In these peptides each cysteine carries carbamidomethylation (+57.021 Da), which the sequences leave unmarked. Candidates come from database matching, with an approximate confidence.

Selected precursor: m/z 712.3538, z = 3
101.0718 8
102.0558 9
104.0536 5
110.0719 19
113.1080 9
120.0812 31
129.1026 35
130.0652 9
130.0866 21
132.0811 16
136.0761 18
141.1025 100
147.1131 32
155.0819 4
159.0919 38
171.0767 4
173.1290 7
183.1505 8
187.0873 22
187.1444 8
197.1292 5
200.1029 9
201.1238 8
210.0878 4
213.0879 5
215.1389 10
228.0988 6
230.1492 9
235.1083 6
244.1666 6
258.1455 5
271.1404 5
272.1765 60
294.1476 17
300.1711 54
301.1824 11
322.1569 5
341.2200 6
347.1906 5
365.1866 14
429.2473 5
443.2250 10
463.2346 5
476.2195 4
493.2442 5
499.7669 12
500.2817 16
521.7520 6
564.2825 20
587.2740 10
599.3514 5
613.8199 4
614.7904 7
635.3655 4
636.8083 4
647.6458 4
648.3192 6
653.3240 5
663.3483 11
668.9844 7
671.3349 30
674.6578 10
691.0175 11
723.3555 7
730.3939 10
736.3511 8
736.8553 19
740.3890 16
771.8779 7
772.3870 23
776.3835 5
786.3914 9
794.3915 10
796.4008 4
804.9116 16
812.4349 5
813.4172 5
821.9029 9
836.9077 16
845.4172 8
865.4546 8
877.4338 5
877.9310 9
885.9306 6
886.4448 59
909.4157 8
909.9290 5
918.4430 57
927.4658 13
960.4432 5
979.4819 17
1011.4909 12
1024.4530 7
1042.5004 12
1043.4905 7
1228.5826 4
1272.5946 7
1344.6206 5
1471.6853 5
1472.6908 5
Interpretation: IWYEHRLIDDMVAQAM(ox)K - 99%
Modifications: oxidation on M16 | Calculated mass: 2134.0340 Da | Error: +2.6 ppm | Intensity explained: 65% | Bonds covered: 15 of 16 | Protein match: Isocitrate dehydrogenase [NADP] cytoplasmic (IDH1, O75874) | Species: Homo sapiens | Observed mass: 2134.040 Da
Ion assignments:
- 272.1765: a2
- 886.4448: y15-CH4SO²⁺
- 918.4430: y15²⁺
- 300.1711: b2
- 159.0919: immonium W
- 129.1026: y1-H2O
- 147.1131: y1
- 671.3349: b10²⁺
- 772.3870: y13²⁺
- 130.0866: y1-NH3
- 564.2825: y5
- 736.8553: b11²⁺
- 110.0719: immonium H
- 136.0761: immonium Y
- 294.1476: y2
- 979.4819: y16-CH4SO²⁺
- 500.2817: y5-CH4SO
- 836.9077: y14²⁺
- 804.9116: y14-CH4SO²⁺
- 740.3890: y13-CH4SO²⁺
- 365.1866: y3
- 499.7669: b7²⁺
- 1011.4909: y16²⁺
- 663.3483: y6
- 691.0175: precursor-CH4SO³⁺
- 674.6578: y16³⁺
- 794.3915: y7
- 443.2250: b6²⁺
- 730.3939: y7-CH4SO
- 102.0558: immonium E
- 877.9310: b14-NH3²⁺ iso1
- 821.9029: b13²⁺
- 230.1492: y2-CH4SO
- 200.1029: int. AQ
- 786.3914: b12²⁺
- 845.4172: y8-CH4SO
- 101.0718: immonium Q
- 909.4157: y8
- 1024.4530: y9
- 885.9306: b14²⁺
- 960.4432: y9-CH4SO
- 463.2346: b3
- 877.4338: b14-NH3²⁺
- 271.1404: int. AQA
- 1472.6908: b11
- 429.2473: y4-CH4SO
- 493.2442: y4
- 909.9290: y15-NH3²⁺
- 104.0536: immonium M
- 599.3514: y6-CH4SO
- 476.2195: y4-NH3
- 613.8199: b9²⁺

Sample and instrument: The specimen is from Homo sapiens. Proteins were digested with trypsin. For these spectra the fragmentation method was HCD.